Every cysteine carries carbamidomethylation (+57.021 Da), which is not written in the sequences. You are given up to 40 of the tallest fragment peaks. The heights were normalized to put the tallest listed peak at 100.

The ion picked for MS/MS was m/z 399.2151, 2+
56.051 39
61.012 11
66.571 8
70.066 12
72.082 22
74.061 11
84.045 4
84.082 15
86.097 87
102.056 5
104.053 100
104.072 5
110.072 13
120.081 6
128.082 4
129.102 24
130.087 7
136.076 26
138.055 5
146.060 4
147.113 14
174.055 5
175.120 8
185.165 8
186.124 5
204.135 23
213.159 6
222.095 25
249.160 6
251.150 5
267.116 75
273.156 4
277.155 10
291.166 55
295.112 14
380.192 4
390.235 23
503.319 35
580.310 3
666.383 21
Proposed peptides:
1) MYLVSGK (confident, 99%)
Mods: none
Molecular formula: C36H60N8O10S
Monoisotopic mass: 796.4153 Da
Precursor mass error: +0.4 ppm
Share of listed intensity explained: 77%
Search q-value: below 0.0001
Source protein: L,D-TPase catalytic domain-containing protein (Pden_2578, A1B571)
Protein positions: 49-55
Species: Paracoccus denitrificans
Explained peaks:
m/z 72.082: immonium V
m/z 84.082: immonium K-NH3
m/z 86.097: immonium L/I
m/z 104.053: immonium M
m/z 129.102: y1-H2O
m/z 130.087: y1-NH3
m/z 136.076: immonium Y
m/z 147.113: y1
m/z 185.165: internal LV-CO
m/z 186.124: y2-H2O
m/z 204.135: y2
m/z 213.159: internal LV
m/z 249.160: internal YL-CO
m/z 267.116: a2
m/z 273.156: y3-H2O
m/z 277.155: internal YL
m/z 291.166: y3
m/z 295.112: b2
m/z 390.235: y4
m/z 503.319: y5
m/z 666.383: y6

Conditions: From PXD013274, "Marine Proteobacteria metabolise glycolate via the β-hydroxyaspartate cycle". The material is from Paracoccus denitrificans PD1222. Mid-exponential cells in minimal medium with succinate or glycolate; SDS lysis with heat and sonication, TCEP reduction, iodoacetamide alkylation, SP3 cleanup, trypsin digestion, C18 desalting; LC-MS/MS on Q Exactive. Conditions of this sample: strain: PD1222; material: cells; time: mid-exponential phase; extract: SDS lysate, tryptic peptides (SP3). Digestion of the proteins employed trypsin. Note that the instrument was Q Exactive.